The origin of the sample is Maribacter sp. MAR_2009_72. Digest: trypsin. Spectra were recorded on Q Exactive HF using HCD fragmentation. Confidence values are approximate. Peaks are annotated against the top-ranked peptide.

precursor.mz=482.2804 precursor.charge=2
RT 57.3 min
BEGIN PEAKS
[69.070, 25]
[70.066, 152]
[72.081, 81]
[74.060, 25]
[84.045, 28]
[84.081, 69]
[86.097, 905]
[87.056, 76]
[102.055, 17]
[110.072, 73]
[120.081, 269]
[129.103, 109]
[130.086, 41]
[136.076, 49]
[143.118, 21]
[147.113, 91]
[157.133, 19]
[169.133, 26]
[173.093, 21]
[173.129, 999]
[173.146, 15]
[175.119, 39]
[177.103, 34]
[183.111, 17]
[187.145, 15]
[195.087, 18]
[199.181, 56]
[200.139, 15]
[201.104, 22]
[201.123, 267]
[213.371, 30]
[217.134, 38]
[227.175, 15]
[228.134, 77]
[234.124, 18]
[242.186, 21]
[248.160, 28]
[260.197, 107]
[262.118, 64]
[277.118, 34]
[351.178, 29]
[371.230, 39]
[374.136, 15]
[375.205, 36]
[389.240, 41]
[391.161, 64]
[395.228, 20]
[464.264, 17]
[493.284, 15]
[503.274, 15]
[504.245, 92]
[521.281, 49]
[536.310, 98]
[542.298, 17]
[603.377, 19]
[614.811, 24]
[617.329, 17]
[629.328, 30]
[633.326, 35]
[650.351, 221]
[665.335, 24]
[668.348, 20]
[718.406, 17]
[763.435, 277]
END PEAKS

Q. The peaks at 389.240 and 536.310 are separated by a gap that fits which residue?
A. The difference is 147.070, which corresponds to phenylalanine (F), residue mass 147.068.

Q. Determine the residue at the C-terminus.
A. That is lysine (K).

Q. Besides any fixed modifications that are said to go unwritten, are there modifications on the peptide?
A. No modification to report.

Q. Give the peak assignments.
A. y1 = 147.11; y2 = 260.20; y3 = 389.24; y4 = 536.31; y5 = 650.35; y6 = 763.44; b2 = 201.12; y1-H2O = 129.10; y1-NH3 = 130.09; y2-H2O = 242.19; y3-H2O = 371.23; y5-NH3 = 633.33; b2-H2O = 183.11; a2 = 173.13; int. LI-CO = 199.18; int. IN-CO = 200.14; int. LI = 227.18; int. IN = 228.13; int. NF-CO = 234.12; int. NF = 262.12; int. FE = 277.12; int. INF = 375.21; int. NFE = 391.16; int. INFE = 504.25; immonium E-H2O = 84.05; immonium K-NH3 = 84.08; immonium L/I = 86.10; immonium N = 87.06; immonium E = 102.06; immonium F = 120.08

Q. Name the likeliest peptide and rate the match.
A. SLINFELK (99%)

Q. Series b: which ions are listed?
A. b2.